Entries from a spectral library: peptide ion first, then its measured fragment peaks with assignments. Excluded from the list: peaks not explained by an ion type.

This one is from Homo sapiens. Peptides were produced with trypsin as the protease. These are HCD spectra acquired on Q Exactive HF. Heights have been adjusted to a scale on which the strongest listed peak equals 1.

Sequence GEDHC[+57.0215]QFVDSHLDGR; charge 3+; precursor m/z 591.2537
159.077: 0.114 [a2]
175.119: 0.177 [y1]
187.071: 0.095 [b2]
197.103: 0.096 [int. SH-CO]
225.099: 0.266 [int. SH]
232.141: 1.000 [y2]
253.093: 0.216 [int. DH]
289.097: 0.126 [int. C[+57.0215]Q]
299.159: 0.311 [y5++]
338.183: 0.070 [int. SHL]
342.676: 0.320 [y6++]
347.167: 0.370 [y3]
400.188: 0.064 [y7++]
411.163: 0.134 [a4]
436.166: 0.061 [int. C[+57.0215]QF]
439.154: 0.105 [b4]
460.252: 0.629 [y4]
490.890: 0.061 [y12+++]
571.195: 0.062 [a5]
597.310: 0.239 [y5]
599.188: 0.128 [b5]
684.345: 0.320 [y6]
727.242: 0.228 [b6]
799.372: 0.493 [y7]
874.315: 0.262 [b7]
898.430: 0.147 [y8]
1045.506: 0.100 [y9]
1157.437: 0.064 [b10-H2O]
Probability: 99%

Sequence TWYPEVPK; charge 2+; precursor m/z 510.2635
72.081: 0.083 [imm. V]
74.060: 0.159 [a1]
84.044: 0.076 [imm. E-H2O]
84.081: 0.042 [imm. K-NH3]
102.055: 0.029 [imm. E]
129.102: 0.097 [y1-H2O]
130.087: 0.021 [y1-NH3]
136.076: 0.198 [imm. Y]
147.113: 0.098 [y1]
159.092: 0.102 [imm. W]
226.154: 0.125 [y2-H2O]
227.103: 0.237 [int. PE]
244.165: 0.910 [y2]
260.139: 1.000 [a2]
270.122: 0.025 [b2-H2O]
288.134: 0.604 [b2]
326.171: 0.227 [int. PEV]
343.234: 0.138 [y3]
390.165: 0.320 [int. YPE]
489.233: 0.302 [int. YPEV]
569.330: 0.462 [y5]
732.393: 0.377 [y6]
Probability: 99%

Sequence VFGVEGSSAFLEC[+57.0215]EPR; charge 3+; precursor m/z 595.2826
159.077: 0.047 [int. SA]
175.119: 0.242 [y1]
201.124: 0.119 [int. VE-CO]
215.139: 0.101 [int. LE-CO]
219.149: 0.245 [a2]
229.118: 0.050 [int. VE]
233.165: 0.190 [int. FL-CO]
243.134: 0.102 [int. LE]
247.144: 0.155 [b2]
255.145: 0.219 [y2-NH3]
261.159: 0.047 [int. FL]
272.171: 0.719 [y2]
281.127: 0.041 [y4++]
286.140: 0.048 [int. GVE]
304.166: 0.163 [b3]
401.215: 0.110 [y3]
561.243: 0.748 [y4]
672.281: 0.140 [y5-H2O]
690.286: 1.000 [y5]
745.347: 0.095 [b8-H2O]
803.371: 0.684 [y6]
816.387: 0.057 [b9-H2O]
834.401: 0.055 [b9]
950.429: 0.293 [y7]
1021.482: 0.043 [y8]
1252.567: 0.054 [y11]
Probability: 99%